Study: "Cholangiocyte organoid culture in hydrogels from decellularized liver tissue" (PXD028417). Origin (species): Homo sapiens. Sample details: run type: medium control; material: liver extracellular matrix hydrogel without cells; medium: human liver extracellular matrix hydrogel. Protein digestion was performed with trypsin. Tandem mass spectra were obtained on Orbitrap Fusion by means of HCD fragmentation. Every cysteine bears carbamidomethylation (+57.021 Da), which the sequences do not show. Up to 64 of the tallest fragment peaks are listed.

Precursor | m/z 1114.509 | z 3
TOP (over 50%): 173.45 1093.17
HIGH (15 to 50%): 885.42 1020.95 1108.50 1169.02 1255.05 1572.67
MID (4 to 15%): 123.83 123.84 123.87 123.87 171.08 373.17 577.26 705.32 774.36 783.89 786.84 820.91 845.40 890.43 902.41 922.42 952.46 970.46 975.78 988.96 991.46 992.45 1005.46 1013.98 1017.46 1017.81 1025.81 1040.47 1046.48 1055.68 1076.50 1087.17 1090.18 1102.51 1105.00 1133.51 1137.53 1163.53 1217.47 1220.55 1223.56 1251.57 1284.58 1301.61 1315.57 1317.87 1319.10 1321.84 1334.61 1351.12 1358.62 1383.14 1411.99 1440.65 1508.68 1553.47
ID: GFSGLDGAKGDAGPAGPKGEP(ox)GSP(ox)GENGAP(ox)GQM(ox)GPR
Conf.: 40%
Alternative assignments: GFSGLDGAKGDAGPAGPKGEP(ox)GSP(ox)GENGAP(ox)GQMGP(ox)R, probability 30%; none of these, probability 30%
Too few site-determining ions to place the modification firmly.
Peak assignments for the leading candidate: 774.36 -> y7, 845.40 -> y8, 902.41 -> y9, 1315.57 -> y13, 1572.67 -> y16, 786.84 -> y16^2, 992.45 -> y20^2, 1020.95 -> y21^2, 1105.00 -> y23^2, 1169.02 -> y25^2, 1255.05 -> y27^2, 1319.10 -> y28^2, 1383.14 -> y30^2, 1440.65 -> y31^2, 1046.48 -> y34^3, 577.26 -> b6, 705.32 -> b8, 890.43 -> b10, 1005.46 -> b11, 1076.50 -> b12, 1133.51 -> b13, 1301.61 -> b15, 1358.62 -> b16, 820.91 -> b19^2, 885.42 -> b20^2, 970.46 -> b22^2, 1013.98 -> b23^2, 1163.53 -> b26^2, 1220.55 -> b27^2, 1284.58 -> b29^2, 952.46 -> y10-CH4SO, 1251.57 -> y13-CH4SO, 1508.68 -> y16-CH4SO, 988.96 -> y21-CH4SO^2, 783.89 -> b18-NH3^2, 1093.17 -> parent-CH4SO^3, 1108.50 -> parent-H2O^3, 171.08 -> int(P(ox)G), 373.17 -> int(SGLD)